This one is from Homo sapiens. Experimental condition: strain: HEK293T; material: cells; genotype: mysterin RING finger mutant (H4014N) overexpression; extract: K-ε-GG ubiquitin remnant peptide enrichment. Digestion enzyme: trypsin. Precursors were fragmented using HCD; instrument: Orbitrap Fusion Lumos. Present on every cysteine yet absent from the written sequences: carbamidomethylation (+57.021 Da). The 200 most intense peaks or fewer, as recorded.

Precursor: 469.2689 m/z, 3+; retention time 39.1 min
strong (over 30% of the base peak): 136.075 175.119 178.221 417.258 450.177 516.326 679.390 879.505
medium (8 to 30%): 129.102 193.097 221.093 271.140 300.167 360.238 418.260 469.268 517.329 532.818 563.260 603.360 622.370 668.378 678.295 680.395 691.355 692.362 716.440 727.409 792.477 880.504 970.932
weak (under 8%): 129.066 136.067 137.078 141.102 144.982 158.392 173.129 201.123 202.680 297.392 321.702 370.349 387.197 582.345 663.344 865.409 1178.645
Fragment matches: 679.390: y4; 516.326: y3; 879.505: y6; 136.075: imm. Y; 417.258: y2; 175.119: y1; 880.504: y6 13C; 680.395: y4 13C; 517.329: y3 13C; 792.477: y5; 727.409: b7; 418.260: y2 13C; 469.268: precursor³⁺; 300.167: int GK[+114.0429]; 201.123: int SL; 173.129: int SL-CO; 137.078: imm. Y 13C; 387.197: int GK[+114.0429]S; 129.066: b2
Candidate: AGVGK[+114.0429]SLYVK[+114.0429]R (55%)